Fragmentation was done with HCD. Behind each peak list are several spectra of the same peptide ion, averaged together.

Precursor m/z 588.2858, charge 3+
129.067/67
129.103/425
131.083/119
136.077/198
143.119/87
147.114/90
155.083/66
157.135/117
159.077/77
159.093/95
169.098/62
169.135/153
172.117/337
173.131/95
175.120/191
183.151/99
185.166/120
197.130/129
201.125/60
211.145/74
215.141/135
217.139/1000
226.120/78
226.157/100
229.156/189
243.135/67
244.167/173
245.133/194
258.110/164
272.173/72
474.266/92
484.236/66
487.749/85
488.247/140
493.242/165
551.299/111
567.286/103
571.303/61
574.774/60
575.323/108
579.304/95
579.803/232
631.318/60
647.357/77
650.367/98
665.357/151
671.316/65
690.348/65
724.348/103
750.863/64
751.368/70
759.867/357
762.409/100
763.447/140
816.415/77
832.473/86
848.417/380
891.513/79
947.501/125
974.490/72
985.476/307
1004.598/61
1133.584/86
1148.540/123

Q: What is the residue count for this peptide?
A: 16 residues.

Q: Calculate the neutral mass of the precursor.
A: Taking the proton mass 1.00728 off the m/z and then multiplying by 3 gives 1761.836 Da.

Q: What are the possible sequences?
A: MIAGELYHSADEALSR
Probability: 99%

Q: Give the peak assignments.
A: a2 (217.14); y8 (848.42); y14^2 (759.87); y9 (985.48); Imm-Y (136.08); b2 (245.13); y1 (175.12); y9^2 (493.24); int. AGE (258.11); int. EL-CO (215.14); y10 (1148.54); int. SA-CO (131.08); y5 (575.32); y13^2 (724.35); int. LS-CO (173.13); y15^2 (816.42); int. SA (159.08); y14-H2O^2 iso1 (751.37); int. EL (243.14); int. AG (129.07); y6 (690.35); y14-H2O^2 (750.86); y10^2 (574.77); int. LS (201.13); y11^2 (631.32)

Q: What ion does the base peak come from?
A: The peak at m/z 217.139 is the ion a2, which here means the first 2 residues (MI), charge 1+, minus CO.

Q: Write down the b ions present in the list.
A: b2.

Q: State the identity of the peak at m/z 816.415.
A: The annotation at m/z 816.415 is y15^2, which stands for the last 15 residues (IAGELYHSADEALSR), charge 2+.

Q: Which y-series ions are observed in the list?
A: y1, y5, y6, y8, y9, y10, y11, y13, y14 and y15.